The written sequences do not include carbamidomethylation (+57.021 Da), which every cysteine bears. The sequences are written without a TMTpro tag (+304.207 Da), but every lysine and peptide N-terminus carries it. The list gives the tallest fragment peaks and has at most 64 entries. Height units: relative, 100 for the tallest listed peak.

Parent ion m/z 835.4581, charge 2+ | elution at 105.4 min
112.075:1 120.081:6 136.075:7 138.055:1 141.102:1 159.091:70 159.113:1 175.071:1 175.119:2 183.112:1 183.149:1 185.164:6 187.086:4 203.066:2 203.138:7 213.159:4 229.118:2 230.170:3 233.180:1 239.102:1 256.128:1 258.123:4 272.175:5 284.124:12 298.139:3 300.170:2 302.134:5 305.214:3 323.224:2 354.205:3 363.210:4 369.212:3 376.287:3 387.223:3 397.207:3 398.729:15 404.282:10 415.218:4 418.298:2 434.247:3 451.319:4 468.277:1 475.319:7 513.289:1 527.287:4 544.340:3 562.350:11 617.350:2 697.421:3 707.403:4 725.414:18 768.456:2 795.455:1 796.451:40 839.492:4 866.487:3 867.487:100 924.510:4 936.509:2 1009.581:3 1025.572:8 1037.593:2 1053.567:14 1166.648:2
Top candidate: VASYAAWIDSVLA (very high, 99%)
Modifications: only the fixed ones
Elemental formula: C72[13C]7H121N15[15N]2O22
Calculated mass: 1668.9048 Da
Mass error: -1.9 ppm
Share of listed intensity explained: 80%
Source protein: Complement factor D (CFD, P00746)
Position in protein: 241-253
Precursor neutral mass: 1668.902 Da
Peaks accounted for: 136.075 -> imm. Y, 159.091 -> imm. W, 175.071 -> internal-DS-CO, 185.164 -> internal-VL-CO, 203.066 -> internal-DS, 203.138 -> y2, 213.159 -> internal-VL, 229.118 -> internal-ID, 258.123 -> internal-AW, 272.175 -> internal-WI-CO, 284.124 -> internal-DSV-H2O, 300.170 -> internal-WI, 302.134 -> internal-DSV, 305.214 -> cleaved tag, 376.287 -> a1, 404.282 -> b1, 415.218 -> internal-IDSV, 475.319 -> b2, 544.340 -> b3-H2O, 562.350 -> b3, 617.350 -> y6, 697.421 -> a4, 707.403 -> b4-H2O, 725.414 -> b4, 768.456 -> a5, 796.451 -> b5, 839.492 -> a6, 867.487 -> b6, 1025.572 -> a7, 1053.567 -> b7, 1166.648 -> b8

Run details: The sample was prepared from Homo sapiens. Peptides were produced with trypsin as the protease. Setup: Orbitrap Exploris 480, HCD.